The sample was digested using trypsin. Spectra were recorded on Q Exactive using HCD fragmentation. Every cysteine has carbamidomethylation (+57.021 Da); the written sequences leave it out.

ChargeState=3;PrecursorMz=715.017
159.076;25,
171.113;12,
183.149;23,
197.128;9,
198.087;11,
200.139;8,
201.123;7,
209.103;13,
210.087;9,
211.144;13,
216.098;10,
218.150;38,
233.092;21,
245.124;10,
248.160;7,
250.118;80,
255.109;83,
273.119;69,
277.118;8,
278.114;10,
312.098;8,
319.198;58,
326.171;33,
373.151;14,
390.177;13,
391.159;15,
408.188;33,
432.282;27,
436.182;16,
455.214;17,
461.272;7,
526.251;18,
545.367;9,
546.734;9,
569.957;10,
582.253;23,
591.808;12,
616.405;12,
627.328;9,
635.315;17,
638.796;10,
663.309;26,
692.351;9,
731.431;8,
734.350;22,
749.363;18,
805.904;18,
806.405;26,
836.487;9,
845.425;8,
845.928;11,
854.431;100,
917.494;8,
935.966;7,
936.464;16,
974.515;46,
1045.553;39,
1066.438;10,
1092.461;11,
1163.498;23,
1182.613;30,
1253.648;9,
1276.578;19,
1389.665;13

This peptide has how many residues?
A total of 21 residues.

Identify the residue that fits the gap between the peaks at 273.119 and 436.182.
The separation is 163.063, consistent with tyrosine (Y) at residue mass 163.063.

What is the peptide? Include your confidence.
GTNYPLDEAHAGGEDALLTAK - 99%

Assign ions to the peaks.
854.43 (y17++), 255.11 (b3-H2O), 250.12 (int NY-CO), 273.12 (b3), 319.20 (y3), 974.52 (y10), 1045.55 (y11), 218.15 (y2), 326.17 (int PLD), 408.19 (a4), 1182.61 (y12), 432.28 (y4), 806.41 (y16++ M+1), 663.31 (int PLDEAH), 159.08 (b2), 183.15 (int PL-CO), 805.90 (y16++), 749.36 (y15++), 526.25 (int PLDEA), 455.21 (int PLDE), 436.18 (b4), 936.46 (y18++ M+1), 209.10 (int AH), 211.14 (int PL), 616.41 (y6), 591.81 (y12++), 845.93 (y17-H2O++ M+1), 198.09 (int TN-H2O), 278.11 (int NY), 216.10 (int TN), 245.12 (a3), 627.33 (y13++), 545.37 (y5), 1253.65 (y13), 917.49 (y9), 731.43 (y7), 200.14 (y2-H2O), 845.43 (y17-H2O++), 201.12 (y2-NH3), 935.97 (y18++)

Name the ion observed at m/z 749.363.
The annotation at m/z 749.363 is y15++, which stands for the last 15 residues (DEAHAGGEDALLTAK), charge 2+.